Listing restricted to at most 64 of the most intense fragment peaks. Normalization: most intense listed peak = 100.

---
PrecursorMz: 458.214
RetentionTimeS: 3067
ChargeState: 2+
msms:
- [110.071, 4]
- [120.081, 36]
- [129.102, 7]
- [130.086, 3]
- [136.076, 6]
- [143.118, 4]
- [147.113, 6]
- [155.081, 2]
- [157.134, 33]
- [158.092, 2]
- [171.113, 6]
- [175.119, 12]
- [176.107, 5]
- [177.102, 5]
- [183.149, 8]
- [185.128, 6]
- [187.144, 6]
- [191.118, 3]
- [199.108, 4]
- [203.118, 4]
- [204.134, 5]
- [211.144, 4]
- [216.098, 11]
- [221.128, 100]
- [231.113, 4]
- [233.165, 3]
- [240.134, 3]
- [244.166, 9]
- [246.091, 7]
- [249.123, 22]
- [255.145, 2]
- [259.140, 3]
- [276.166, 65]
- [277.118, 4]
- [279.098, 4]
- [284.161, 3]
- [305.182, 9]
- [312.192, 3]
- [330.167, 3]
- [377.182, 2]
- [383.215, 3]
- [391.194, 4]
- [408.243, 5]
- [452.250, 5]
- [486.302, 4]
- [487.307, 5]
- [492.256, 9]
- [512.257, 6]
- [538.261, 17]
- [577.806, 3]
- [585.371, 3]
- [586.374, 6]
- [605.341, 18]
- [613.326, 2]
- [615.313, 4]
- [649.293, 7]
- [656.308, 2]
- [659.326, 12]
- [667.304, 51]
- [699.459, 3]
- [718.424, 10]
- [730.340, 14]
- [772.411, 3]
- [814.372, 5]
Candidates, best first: {"TFEFDTR": 0.99}
Modified residues: none | Molecular formula: C41H58N10O14 | Intensity explained: 53% | Bonds covered: 6 of 6 | Protein: Zn(2)-C6 fungal-type DNA-binding domain (A0A0F7SIE9) | Species: Phaffia rhodozyma | Neutral mass: 914.413 Da | Order not shown by the fragments: none
Peak identities:
imm. F: 120.08
y1-NH3: 158.09
y1: 175.12
a2: 221.13
b2-H2O: 231.11
b2: 249.12
y2-NH3: 259.14
y2: 276.17
int FE: 277.12
y3: 391.19
y4: 538.26
y5-H2O: 649.29
y5: 667.30
y6: 814.37

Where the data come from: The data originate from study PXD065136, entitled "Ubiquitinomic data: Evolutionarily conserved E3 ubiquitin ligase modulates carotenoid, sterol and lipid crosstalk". Source organism: Phaffia rhodozyma. Sample details: strain: CBS 6938; genotype: wild type; material: cells; time: 12 h culture; extract: K-ε-GG ubiquitin remnant peptide enrichment. The peptides result from digestion with trypsin. Recorded with HCD fragmentation (instrument: Q Exactive HF-X).